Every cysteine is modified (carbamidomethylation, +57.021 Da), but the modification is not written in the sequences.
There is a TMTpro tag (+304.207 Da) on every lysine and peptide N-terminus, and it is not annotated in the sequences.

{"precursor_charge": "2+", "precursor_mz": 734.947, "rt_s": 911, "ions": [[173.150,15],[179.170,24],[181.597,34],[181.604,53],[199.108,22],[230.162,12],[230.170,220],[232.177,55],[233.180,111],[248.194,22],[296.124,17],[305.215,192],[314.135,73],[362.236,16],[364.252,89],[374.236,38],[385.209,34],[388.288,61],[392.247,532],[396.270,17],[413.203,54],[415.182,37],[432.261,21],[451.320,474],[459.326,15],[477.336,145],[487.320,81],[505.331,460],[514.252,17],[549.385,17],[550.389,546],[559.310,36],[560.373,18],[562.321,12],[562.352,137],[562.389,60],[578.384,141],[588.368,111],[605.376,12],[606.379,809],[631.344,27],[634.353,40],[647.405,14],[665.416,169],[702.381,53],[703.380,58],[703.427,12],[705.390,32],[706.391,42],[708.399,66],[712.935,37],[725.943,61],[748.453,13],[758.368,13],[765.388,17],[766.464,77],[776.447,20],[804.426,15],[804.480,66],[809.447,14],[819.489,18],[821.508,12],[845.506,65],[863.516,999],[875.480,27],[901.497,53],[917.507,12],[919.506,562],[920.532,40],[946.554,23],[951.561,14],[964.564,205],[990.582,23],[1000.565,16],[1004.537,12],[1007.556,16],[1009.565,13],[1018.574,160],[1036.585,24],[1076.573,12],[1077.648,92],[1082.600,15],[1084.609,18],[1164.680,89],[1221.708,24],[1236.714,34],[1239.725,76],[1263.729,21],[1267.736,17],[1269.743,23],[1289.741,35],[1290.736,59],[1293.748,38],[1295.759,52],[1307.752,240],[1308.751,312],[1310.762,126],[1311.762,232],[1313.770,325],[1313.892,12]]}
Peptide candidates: {"SLTPTDVK": 0.99}
Modified residues: only the fixed ones
Calculated monoisotopic mass: 1467.8794 Da
Cleavages seen: 7 of 7
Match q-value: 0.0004
Source protein: Ataxin-2-like protein (Atxn2l, Q7TQH0)
Organism: Mus musculus
Precursor neutral mass: 1467.879 Da
Specificity: one end was not made by the enzyme
Order taken from the database: none
Fragment ions: 863.516 -> y5, 606.379 -> b3, 919.506 -> b6, 550.389 -> y2, 392.247 -> b1, 451.320 -> y1, 505.331 -> b2, 964.564 -> y6, 305.215 -> tag ion, 665.416 -> y3, 1018.574 -> b7, 477.336 -> a2, 578.384 -> a3, 588.368 -> b3-H2O, 1077.648 -> y7, 364.252 -> a1, 487.320 -> b2-H2O, 766.464 -> y4, 314.135 -> internal PTD, 804.480 -> b5, 845.506 -> y5-H2O, 725.943 -> precursor-H2O++, 413.203 -> internal PTDV, 901.497 -> b6-H2O, 415.182 -> internal TPTD, 990.582 -> a7, 946.554 -> y6-H2O, 199.108 -> internal TP, 432.261 -> y5++, 296.124 -> internal PTD-H2O, 1000.565 -> b7-H2O, 647.405 -> y3-H2O, 748.453 -> y4-H2O, 703.427 -> b4

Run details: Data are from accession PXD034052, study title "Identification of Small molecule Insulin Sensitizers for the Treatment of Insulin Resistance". The sample derives from Mus musculus. Recorded for this sample: multiplex: pooled TMTpro-16plex channels of mixed experimental conditions. Digestion was done with trypsin. Note that the data were acquired on Orbitrap Eclipse with HCD fragmentation.